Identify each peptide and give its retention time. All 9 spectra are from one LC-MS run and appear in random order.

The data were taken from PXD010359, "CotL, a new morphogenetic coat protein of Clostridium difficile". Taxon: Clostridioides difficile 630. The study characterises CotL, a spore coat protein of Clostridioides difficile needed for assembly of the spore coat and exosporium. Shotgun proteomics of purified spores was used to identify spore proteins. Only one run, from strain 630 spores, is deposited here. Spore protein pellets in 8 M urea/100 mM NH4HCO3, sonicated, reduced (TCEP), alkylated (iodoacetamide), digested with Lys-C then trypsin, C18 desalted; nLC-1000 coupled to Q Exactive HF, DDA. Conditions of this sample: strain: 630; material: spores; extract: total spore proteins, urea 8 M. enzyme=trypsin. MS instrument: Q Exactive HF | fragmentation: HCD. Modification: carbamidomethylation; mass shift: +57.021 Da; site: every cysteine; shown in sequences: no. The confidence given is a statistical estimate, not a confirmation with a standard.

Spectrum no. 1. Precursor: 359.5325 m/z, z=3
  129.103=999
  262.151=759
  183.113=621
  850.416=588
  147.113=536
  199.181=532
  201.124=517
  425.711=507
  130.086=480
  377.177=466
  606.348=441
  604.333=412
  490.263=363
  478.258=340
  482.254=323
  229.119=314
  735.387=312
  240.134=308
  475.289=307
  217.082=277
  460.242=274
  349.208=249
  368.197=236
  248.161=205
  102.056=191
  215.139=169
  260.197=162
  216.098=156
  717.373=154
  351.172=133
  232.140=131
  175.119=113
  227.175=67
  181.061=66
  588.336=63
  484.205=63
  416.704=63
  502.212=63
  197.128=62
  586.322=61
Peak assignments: y1 +K (147.113), y2 +T (248.161), y3 +T (349.208), y5 +KE (606.348), y6 +E (735.387), y6++ (368.197), y7 +D (850.416), y7++ (425.711), y8++ +L (482.254), b2 +LL (227.175), y1-H2O (129.103), y1-NH3 (130.086), y4-H2O (460.242), y5-H2O (588.336), y6-H2O (717.373), y7-H2O++ (416.704), a2 (199.181), internal LD-CO (201.124), internal LD (229.119), internal DEKE (502.212), E immonium (102.056)
Call: LLDEKETTK (near certain)
RT (min): 17.9

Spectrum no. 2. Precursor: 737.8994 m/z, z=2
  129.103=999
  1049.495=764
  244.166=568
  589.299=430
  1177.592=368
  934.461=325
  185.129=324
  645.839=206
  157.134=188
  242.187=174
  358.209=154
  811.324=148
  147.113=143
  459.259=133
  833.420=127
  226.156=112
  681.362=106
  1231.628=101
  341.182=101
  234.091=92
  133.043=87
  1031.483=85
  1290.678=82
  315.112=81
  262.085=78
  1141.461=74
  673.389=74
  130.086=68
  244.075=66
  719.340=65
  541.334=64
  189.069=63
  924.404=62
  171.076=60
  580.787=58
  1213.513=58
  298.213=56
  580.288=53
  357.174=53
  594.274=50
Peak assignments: y1 +K (147.113), y2 +P (244.166), y3 +N (358.209), y4 +T (459.259), y6 +TL (673.389), y7 +C (833.420), y8 +T (934.461), y9 +D (1049.495), y10 +K (1177.592), y10++ (589.299), y11 +I (1290.678), y11++ (645.839), y12++ +A (681.362), b2 +LA (185.129), b3 +I (298.213), b5 +KD (541.334), b11 (1231.628), y1-H2O (129.103), y1-NH3 (130.086), y2-H2O (226.156), y3-NH3 (341.182), y9-H2O (1031.483), y10-H2O++ (580.288), y10-NH3++ (580.787), a2 (157.134), internal TC-CO (234.091), internal IK (242.187), internal TC-H2O (244.075), internal TC (262.085), C(cam) immonium (133.043)
Call: LAIKDTCTLTNPK (near certain)
RT (min): 38.3

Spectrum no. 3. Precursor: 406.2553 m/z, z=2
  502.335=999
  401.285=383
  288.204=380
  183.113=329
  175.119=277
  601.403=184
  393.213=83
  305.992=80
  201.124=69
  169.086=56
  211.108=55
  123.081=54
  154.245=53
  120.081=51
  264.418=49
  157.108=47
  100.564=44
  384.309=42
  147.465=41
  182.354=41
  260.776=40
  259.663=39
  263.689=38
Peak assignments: y1 +R (175.119), y2 +L (288.204), y3 +I (401.285), y4 +T (502.335), y5 +V (601.403), b2 +(-17.03)-QV (211.108), y1-H2O (157.108), b4-H2O (393.213), a2 (183.113), internal VT (201.124)
Call: (-17.03)-QVVTILR (near certain)
RT (min): 76.7

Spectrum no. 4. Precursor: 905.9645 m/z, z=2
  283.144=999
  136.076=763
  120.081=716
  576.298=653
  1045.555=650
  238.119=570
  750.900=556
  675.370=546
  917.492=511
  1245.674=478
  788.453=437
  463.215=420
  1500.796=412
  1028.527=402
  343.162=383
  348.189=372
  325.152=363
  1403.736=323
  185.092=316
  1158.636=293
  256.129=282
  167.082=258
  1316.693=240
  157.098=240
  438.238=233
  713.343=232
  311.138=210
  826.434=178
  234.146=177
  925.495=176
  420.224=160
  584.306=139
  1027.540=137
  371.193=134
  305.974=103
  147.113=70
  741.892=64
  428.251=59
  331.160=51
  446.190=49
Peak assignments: y1 +K (147.113), y2 +S (234.146), y3 +N (348.189), y4 +D (463.215), y5 +L (576.298), y6 +V (675.370), y7 +I (788.453), y8 +E (917.492), y9 +Q (1045.555), y10 +I (1158.636), y11 +S (1245.674), y12 +A (1316.693), y13 +S (1403.736), y14 +P (1500.796), y14++ (750.900), b2 +FY (311.138), y3-NH3 (331.160), y4-NH3 (446.190), y9-H2O (1027.540), y9-NH3 (1028.527), y14-H2O++ (741.892), a2 (283.144), internal PS-CO (157.098), internal PS-H2O (167.082), internal PS (185.092), internal PSA-H2O (238.119), internal PSA (256.129), internal LDN (343.162), internal IQE (371.193), internal PSASIQ (584.306), F immonium (120.081), Y immonium (136.076)
Call: FYPSASIQEIVLDNSK (near certain)
RT (min): 84.7

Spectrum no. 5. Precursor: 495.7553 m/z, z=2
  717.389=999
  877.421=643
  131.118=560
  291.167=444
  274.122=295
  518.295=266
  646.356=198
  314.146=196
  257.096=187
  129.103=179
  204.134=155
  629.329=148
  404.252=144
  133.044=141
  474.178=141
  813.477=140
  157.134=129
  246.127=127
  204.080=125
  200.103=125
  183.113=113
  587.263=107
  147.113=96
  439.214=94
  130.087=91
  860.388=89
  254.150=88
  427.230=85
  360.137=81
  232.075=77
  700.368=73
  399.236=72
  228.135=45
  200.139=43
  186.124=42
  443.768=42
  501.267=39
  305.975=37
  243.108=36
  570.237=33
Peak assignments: y1 +K (147.113), y2 +G (204.134), y3 +S (291.167), y4 +I (404.252), y5 +N (518.295), y6 +Q (646.356), y7 +A (717.389), y8 +C (877.421), y8++ (439.214), b2 +IC (274.122), b5 +AQN (587.263), y1-H2O (129.103), y1-NH3 (130.087), y2-H2O (186.124), y5-NH3 (501.267), y6-NH3 (629.329), y7-NH3 (700.368), y8-NH3 (860.388), b5-NH3 (570.237), a2 (246.127), internal AQ (200.103), internal NI-CO (200.139), internal CA-CO (204.080), internal NI (228.135), internal CA (232.075), internal QN (243.108), internal AQN (314.146), internal CAQ (360.137), internal AQNI (427.230), internal CAQN (474.178), C(cam) immonium (133.044)
Call: ICAQNISGK (near certain)
RT (min): 21.7

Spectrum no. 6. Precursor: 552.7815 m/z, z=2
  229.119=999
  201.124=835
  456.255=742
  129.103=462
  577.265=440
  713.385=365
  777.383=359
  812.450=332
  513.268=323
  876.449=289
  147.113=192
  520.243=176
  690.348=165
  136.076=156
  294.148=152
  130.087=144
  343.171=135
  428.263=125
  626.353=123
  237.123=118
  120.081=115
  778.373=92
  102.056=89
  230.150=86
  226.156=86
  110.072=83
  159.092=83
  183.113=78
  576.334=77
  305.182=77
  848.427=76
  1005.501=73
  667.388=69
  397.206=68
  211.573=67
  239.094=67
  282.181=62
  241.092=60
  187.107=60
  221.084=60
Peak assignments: y1 +K (147.113), y2 +M(+15.99) (294.148), y4 +PE (520.243), y5 +G (577.265), y6 +L (690.348), y7 +S (777.383), y8 +V (876.449), y9 +E (1005.501), b2 +VE (229.119), y1-H2O (129.103), y1-NH3 (130.087), y2-CH4SO (230.150), y5-CH4SO (513.268), y6-CH4SO (626.353), y7-CH4SO (713.385), y8-CH4SO (812.450), b4-H2O (397.206), a2 (201.124), internal VS (187.107), E immonium (102.056)
Call: VEVSLGPEM(+15.99)K (near certain)
RT (min): 40.3

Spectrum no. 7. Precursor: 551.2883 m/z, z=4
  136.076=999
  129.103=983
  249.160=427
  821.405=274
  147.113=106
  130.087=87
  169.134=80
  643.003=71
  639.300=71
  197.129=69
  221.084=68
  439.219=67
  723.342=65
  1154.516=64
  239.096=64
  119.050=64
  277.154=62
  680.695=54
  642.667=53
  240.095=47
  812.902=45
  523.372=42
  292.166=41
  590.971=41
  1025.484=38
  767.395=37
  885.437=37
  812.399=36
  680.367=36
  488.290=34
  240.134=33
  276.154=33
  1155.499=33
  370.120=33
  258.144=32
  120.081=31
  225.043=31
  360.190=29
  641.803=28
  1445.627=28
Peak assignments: y1 +K (147.113), y2 +E (276.154), y3 +Y (439.219), y5 +AE (639.300), y6 +K (767.395), y8 +EE (1025.484), y9 +E (1154.516), y10++ +K (641.803), y11++ +Y (723.342), y13++ +PV (821.405), y14++ +K (885.437), y16+++ +GV (642.667), y17+++ +L (680.367), b2 +YL (277.154), b16+++ (643.003), y1-H2O (129.103), y1-NH3 (130.087), y2-H2O (258.144), y13-H2O++ (812.399), y13-NH3++ (812.902), a2 (249.160), internal PV-CO (169.134), internal PV (197.129), internal YK (292.166), internal PVY (360.190), internal KPVY (488.290), Y immonium (136.076), y17+++ iso1 (680.695)
Call: YLGVKPVYKEEEKAEYEK (near certain)
RT (min): 32.8

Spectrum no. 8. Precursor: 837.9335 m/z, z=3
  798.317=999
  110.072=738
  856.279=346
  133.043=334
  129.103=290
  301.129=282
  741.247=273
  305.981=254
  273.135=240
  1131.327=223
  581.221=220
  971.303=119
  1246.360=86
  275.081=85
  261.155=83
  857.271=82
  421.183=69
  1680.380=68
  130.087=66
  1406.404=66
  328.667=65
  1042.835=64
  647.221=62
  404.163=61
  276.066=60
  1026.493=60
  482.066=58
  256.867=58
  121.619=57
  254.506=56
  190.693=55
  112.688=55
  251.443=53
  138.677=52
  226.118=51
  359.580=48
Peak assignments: y2 +NK (261.155), y3 +C (421.183), y4 +C (581.221), y5 +C (741.247), y6 +D (856.279), y7 +D (971.303), y8 +C (1131.327), y9 +D (1246.360), y10 +C (1406.404), b2 +HY (301.129), y1-H2O (129.103), y1-NH3 (130.087), y3-NH3 (404.163), a2 (273.135), internal CN (275.081), internal CD (276.066), H immonium (110.072), C(cam) immonium (133.043)
Call: HYKECNCNCDCDDCCCNK (near certain)
RT (min): 13.8

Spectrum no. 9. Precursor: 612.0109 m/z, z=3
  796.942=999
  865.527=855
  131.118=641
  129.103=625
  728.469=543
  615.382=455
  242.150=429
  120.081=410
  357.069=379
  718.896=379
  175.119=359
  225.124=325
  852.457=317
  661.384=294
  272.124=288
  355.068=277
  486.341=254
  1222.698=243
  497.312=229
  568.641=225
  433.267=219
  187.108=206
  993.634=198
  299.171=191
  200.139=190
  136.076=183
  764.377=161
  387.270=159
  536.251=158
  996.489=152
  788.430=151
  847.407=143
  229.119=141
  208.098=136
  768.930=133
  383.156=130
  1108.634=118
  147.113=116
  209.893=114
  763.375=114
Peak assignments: y1 +R (175.119), y3 +IV (387.270), y4 +V (486.341), y5 +E (615.382), y6 +I (728.469), y7 +H (865.527), y7++ (433.267), y8++ +K (497.312), y10 +ND (1222.698), y11++ +V (661.384), y12++ +D (718.896), y14++ +GV (796.942), b2 +LQ (242.150), b3 +G (299.171), y14-NH3++ (788.430), y15-NH3++ (852.457), b2-NH3 (225.124), internal EV (229.119), internal GVD (272.124)
Call: LQGVDVNDKHIEVIVR (near certain)
RT (min): 53.3